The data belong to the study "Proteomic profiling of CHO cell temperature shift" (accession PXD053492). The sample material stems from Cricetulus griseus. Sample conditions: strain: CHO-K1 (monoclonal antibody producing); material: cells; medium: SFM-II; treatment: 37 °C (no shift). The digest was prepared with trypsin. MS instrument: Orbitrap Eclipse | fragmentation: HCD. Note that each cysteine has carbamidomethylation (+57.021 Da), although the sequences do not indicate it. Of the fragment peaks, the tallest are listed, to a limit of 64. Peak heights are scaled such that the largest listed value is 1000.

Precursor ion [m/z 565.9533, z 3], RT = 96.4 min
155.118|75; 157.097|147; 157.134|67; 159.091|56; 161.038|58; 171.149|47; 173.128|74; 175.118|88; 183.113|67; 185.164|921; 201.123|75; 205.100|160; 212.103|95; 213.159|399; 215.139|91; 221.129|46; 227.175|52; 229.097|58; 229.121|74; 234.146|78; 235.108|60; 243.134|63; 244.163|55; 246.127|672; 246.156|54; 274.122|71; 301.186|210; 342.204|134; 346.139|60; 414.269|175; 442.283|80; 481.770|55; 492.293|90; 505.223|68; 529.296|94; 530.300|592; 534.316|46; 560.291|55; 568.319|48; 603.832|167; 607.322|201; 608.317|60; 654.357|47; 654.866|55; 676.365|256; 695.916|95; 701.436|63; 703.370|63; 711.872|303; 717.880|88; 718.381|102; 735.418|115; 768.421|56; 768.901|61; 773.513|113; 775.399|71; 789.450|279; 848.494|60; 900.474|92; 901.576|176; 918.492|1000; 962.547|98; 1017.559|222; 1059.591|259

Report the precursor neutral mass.
M = (m/z − 1.00728) × 3 = 1694.838 Da.

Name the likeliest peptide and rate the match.
CLDTFPNLKDFVAR
Confidence in the match: very strong
Alternatives: none close

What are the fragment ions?
y1 = 175.118; a2 = 246.127; y2 = 246.156; b2 = 274.122; y8++ = 481.770; y4 = 492.293; y9++ = 530.300; y10++ = 603.832; y5 = 607.322; y11++ = 654.357; y12-NH3++ = 703.370; y12++ = 711.872; y6-NH3 = 718.381; y6 = 735.418; y13++ = 768.421; y7 = 848.494; y8 = 962.547; y9 = 1059.591
Probably co-isolated: IVEIFDIGPK, 2+, precursor 565.83. Ions: b2 = 213.159; y3 = 301.186; b3 = 342.204; y4 = 414.269; y5 = 529.296; y6 = 676.365; y7 = 789.450; y8 = 918.492; y9 = 1017.559